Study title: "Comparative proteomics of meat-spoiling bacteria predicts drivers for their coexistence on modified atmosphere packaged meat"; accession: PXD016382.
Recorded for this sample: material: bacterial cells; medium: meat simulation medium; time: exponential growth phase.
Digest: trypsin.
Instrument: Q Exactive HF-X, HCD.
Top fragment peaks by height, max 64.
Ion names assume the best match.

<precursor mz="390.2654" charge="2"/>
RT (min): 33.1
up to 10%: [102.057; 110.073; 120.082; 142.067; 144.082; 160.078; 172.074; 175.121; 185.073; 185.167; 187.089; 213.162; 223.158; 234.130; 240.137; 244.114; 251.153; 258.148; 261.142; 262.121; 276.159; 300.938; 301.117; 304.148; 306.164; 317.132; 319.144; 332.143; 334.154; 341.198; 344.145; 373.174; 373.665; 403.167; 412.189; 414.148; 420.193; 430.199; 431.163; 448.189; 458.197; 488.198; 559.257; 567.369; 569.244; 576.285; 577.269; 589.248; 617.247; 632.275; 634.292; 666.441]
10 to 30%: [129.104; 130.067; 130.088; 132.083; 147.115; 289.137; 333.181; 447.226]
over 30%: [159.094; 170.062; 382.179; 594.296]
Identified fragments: 147.115 (y1+ +K), 341.198 (y3+ +HG), 567.369 (y5+ +LI), 666.441 (y6+ +V), 213.162 (b2+ +LV), 129.104 (y1-H2O+), 130.088 (y1-NH3+), 185.167 (a2+), 110.073 (Imm-H)
Putative peptide: LVLIHGK
Estimated probability: 0.90
Alternative assignments: none found
Molecular formula: C37H66N10O8
Monoisotopic mass: 778.5065 Da
Intensity explained: 13%
Bond coverage: 4 of 6
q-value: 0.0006
Neutral mass: 778.516 Da
Order not shown by the fragments: H5-G6